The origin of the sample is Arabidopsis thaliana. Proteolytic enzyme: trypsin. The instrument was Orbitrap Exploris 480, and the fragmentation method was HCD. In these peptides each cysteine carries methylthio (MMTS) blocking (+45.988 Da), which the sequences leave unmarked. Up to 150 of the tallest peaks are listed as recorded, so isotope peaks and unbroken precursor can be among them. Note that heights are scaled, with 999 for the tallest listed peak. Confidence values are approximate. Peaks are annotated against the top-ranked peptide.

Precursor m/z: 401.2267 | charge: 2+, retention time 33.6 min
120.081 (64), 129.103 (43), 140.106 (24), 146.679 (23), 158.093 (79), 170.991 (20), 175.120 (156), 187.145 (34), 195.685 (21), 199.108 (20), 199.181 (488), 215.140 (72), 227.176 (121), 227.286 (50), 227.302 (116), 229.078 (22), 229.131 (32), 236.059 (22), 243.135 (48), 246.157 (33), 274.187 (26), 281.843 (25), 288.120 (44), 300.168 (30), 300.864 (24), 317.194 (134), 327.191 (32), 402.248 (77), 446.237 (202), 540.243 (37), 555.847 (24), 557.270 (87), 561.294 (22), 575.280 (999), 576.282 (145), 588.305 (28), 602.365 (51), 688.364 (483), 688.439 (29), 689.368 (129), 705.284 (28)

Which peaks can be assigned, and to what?
  158.09 y_1-NH3
  175.12 y_1
  199.18 a_2
  215.14 int(LE-CO)
  227.18 b_2
  229.13 y_2-NH3
  243.14 int(LE)
  246.16 y_2
  300.17 y_3-NH3
  317.19 y_3
  446.24 y_4
  557.27 y_5-H2O
  575.28 y_5
  576.28 y_5 M+1
  688.36 y_6
  689.37 y_6 M+1

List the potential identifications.
ILEEAAR
Confidence: secure, 99%

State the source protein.
Acetyl-CoA carboxylase 1 (ACC1, Q38970), residues 1405 to 1411 (other genes whose proteins hold it: 3).